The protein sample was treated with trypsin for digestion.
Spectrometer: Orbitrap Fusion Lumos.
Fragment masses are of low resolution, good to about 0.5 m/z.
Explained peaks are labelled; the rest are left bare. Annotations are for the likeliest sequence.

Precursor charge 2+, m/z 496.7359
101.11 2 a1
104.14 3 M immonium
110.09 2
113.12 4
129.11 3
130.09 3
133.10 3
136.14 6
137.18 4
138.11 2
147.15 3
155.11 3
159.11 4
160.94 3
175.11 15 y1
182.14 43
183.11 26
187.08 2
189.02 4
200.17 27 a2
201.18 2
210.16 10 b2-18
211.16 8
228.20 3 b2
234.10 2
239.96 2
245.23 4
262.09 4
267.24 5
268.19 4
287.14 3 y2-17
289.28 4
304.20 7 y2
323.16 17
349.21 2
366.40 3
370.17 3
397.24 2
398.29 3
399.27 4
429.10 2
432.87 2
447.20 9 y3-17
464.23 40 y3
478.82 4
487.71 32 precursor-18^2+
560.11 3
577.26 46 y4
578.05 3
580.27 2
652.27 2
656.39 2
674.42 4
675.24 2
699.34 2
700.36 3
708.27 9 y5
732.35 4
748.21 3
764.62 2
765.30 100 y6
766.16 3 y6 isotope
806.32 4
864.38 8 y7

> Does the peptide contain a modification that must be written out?
Yes. To be listed: carbamidomethylation on C6.

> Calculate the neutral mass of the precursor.
991.457 Da, which is the difference m/z − 1.00728 multiplied by 2.

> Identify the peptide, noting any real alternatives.
QVGMIC(+57.02)ER
Probability correct: 0.99